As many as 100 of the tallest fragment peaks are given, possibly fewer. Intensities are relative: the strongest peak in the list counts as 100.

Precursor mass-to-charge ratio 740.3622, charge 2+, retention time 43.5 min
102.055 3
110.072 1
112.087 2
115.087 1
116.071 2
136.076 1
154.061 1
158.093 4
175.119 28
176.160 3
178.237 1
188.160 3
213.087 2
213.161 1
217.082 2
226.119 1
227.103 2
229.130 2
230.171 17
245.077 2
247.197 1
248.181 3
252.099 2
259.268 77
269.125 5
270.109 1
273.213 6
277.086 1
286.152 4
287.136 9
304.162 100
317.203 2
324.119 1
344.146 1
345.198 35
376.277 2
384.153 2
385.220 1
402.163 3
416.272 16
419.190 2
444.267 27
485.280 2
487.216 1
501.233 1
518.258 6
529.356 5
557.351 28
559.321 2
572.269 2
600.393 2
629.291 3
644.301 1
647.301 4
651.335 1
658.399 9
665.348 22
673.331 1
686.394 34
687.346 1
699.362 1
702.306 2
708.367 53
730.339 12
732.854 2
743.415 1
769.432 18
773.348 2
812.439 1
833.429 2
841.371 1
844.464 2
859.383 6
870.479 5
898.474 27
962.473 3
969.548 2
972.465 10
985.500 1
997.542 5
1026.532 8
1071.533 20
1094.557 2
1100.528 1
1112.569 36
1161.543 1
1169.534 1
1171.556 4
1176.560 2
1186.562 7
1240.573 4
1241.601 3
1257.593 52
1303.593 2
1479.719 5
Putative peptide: [TMT6plex]-DVLEM[Oxidation]EVDER
Conf.: 0.99
Alternatives: none
Chemical formula: C58[13C]4H103N14[15N]O24S; Calculated mass: 1478.7126 Da; Precursor mass error: -1.8 ppm; Intensity explained: 66%; Bond coverage: 9 of 9; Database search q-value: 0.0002; Protein: Vegetative protein 296 (sufC, P80866); Observed mass: 1478.710 Da
Interpreted peaks: y2 = 304.162, prec-CH4SO++ = 708.367, b8-CH4SO = 1112.569, b1 = 345.198, b4 = 686.394, b3 = 557.351, y1 = 175.119, b2 = 444.267, b6-CH4SO = 898.474, y9-CH4SO = 1071.533, b5-CH4SO = 769.432, cleaved tag = 230.171, a2 = 416.272, y6-CH4SO = 730.339, y8-CH4SO = 972.465, y2-NH3 = 287.136, a4 = 658.399, y7-CH4SO = 859.383, y4 = 518.258, a3 = 529.356, b7-CH4SO = 997.542, prec = 1479.719, y2-H2O = 286.152, y1-NH3 = 158.093, y5 = 647.301, y3-NH3 = 402.163, immonium E = 102.055, y5-H2O = 629.291, b6 = 962.473, y3 = 419.190, b5 = 833.429, a1 = 317.203, b8 = 1176.560, immonium R-NH3 = 112.087, y4-NH3 = 501.233, internal-EVD = 344.146

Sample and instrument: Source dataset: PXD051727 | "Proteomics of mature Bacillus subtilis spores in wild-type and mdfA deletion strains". The sample originates from Bacillus subtilis PY79. Conditions of this sample: strain: PY79; material: mature spores; extract: high pH reversed-phase peptide fraction; fraction: 1. Digested with trypsin. Instrument for these spectra: Orbitrap Fusion.